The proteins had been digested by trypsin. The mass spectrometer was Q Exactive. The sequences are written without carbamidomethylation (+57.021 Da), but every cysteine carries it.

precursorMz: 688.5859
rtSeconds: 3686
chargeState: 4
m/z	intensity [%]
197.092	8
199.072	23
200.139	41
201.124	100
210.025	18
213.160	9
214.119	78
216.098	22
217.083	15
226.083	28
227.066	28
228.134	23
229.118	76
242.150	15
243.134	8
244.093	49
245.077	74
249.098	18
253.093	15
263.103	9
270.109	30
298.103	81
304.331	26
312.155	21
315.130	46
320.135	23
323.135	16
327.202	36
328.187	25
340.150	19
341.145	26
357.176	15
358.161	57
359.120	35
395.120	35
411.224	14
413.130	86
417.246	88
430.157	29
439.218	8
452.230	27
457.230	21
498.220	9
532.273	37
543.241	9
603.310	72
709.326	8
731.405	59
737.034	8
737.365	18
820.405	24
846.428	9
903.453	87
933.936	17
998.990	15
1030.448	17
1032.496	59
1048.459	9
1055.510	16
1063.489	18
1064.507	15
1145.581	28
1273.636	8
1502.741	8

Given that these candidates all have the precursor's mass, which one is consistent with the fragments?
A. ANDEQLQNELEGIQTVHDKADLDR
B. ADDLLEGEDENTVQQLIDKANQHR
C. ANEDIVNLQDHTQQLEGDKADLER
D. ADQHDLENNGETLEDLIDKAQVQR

C; ANEDIVNLQDHTQQLEGDKADLER. Matches among the b and y ions: 1 for A, 0 for B, 17 for C and 1 for D.

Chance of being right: 0.99
Peak annotations:
298.10 → b3-17
315.13 → b3
327.20 → int IVN
328.19 → int DIV
340.15 → int EDI-18
357.18 → int LQD
358.16 → int EDI
359.12 → int NED
413.13 → b4-17
417.25 → y3
430.16 → b4
452.23 → y8(2+)
457.23 → int EDIV
532.27 → y4
543.24 → b5
603.31 → y5
731.41 → y6
737.03 → y19(3+)
737.37 → y19(3+) M+1
820.41 → y14(2+)
846.43 → y7
903.45 → y8
1032.50 → y9
1055.51 → y18(2+)
1145.58 → y10
1273.64 → y11
1502.74 → y13